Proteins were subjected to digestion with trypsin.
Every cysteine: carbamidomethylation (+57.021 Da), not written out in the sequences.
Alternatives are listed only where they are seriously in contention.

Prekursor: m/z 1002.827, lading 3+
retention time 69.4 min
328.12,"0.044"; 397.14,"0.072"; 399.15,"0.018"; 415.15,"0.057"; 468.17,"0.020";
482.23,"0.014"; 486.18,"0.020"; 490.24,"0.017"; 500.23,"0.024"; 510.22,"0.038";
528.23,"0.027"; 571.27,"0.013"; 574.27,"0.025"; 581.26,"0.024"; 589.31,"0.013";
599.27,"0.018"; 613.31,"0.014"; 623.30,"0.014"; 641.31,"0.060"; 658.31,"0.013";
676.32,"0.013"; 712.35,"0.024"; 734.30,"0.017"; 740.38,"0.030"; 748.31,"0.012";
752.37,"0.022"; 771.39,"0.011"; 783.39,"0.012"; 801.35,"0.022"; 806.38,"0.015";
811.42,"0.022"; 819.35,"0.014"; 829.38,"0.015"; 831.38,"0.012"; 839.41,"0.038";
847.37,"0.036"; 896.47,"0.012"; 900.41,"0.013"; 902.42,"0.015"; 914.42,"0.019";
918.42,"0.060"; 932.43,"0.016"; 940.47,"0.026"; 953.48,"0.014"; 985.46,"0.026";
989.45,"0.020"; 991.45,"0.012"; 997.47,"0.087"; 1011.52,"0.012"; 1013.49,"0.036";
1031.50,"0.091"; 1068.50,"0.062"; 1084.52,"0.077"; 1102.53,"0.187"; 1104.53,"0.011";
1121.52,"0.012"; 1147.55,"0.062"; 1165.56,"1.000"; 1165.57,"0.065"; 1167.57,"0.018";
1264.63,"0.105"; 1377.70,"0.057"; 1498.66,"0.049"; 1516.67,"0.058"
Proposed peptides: {"VTMGGQCIALAPDDSLLVPAGTSYVWER": "99%"}
Theoretical neutral mass: 3005.4627 Da; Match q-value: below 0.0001
Fragment ions:
399.15 int. APDD
415.15 int. PDDS
490.24 y3
528.23 int. PDDSL
574.27 b6
589.31 y4
641.31 int. PDDSLL
734.30 b7
752.37 y5
829.38 b8-H2O
839.41 y6
847.37 b8
900.41 b9-H2O
918.42 b9
940.47 y7
997.47 y8
1013.49 b10-H2O
1031.50 b10
1068.50 y9
1084.52 b11-H2O
1102.53 b11
1147.55 y10-H2O
1165.57 y10
1264.63 y11
1377.70 y12
1498.66 b15-H2O
1516.67 b15